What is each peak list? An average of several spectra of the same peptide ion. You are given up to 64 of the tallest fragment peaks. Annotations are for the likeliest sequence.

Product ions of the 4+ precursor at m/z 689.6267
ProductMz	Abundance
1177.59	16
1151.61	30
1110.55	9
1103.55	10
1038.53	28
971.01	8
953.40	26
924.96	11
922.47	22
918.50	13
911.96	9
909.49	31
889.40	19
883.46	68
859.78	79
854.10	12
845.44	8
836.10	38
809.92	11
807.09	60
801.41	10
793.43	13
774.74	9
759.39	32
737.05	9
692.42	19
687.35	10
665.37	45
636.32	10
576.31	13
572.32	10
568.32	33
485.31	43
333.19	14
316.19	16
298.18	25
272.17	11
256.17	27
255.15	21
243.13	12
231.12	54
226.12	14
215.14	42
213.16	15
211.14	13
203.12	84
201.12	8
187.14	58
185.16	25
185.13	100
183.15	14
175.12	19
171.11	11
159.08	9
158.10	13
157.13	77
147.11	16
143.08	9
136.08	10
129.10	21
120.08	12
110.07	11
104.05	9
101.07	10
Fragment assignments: b2+ = 185.13; a2+ = 157.13; y6+ = 665.37; y5+ = 568.32; y14++ = 759.39; b3+ = 256.17; SPL internal = 298.18; y8+ = 922.47; y2-NH3+ = 255.15; y1+ = 175.12; y11+ = 1177.59; y6++ = 333.19; y7+ = 793.43; y15++ = 809.92; y2+ = 272.17; imm Q = 101.07; y15-NH3++ = 801.41
Candidate: LAASPLTNKLQTPSRPASEQPPAQPR [0.90]
PTMs: none
Chemical formula: C119H199N37O38
Monoisotopic mass: 2754.4777 Da

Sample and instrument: Taxon: Escherichia coli. The method of fragmentation was HCD.